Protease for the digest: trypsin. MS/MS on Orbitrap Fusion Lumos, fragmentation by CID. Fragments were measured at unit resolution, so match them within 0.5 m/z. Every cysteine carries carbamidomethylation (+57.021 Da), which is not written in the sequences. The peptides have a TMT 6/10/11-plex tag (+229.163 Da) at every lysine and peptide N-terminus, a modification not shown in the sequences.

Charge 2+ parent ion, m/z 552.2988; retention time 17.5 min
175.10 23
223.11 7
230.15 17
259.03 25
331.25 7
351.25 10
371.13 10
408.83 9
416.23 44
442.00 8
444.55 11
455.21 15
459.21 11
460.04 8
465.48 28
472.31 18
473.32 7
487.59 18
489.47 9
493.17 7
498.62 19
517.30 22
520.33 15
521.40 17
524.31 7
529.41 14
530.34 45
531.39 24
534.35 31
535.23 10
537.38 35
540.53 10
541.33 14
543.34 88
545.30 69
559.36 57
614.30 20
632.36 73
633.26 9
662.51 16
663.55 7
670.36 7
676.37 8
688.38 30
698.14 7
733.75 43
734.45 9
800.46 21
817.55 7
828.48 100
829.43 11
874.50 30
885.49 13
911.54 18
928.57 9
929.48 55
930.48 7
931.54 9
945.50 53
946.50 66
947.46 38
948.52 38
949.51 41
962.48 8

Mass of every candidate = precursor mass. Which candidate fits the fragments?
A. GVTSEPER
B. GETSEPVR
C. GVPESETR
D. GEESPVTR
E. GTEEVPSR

D, peptide GEESPVTR.

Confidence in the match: 99%
Peak annotations: 175.10 y1 | 416.23 b2 | 472.31 y4 | 473.32 y4 iso1 | 517.30 a3 | 541.33 y5-H2O | 543.34 parent-H2O²⁺ | 545.30 b3 | 559.36 y5 | 614.30 b4-H2O | 632.36 b4 | 633.26 b4 iso1 | 670.36 y6-H2O | 688.38 y6 | 800.46 a6 or y7-NH3 | 817.55 y7 | 828.48 b6 | 829.43 b6 iso1 | 911.54 b7-H2O | 929.48 b7 | 930.48 b7 iso1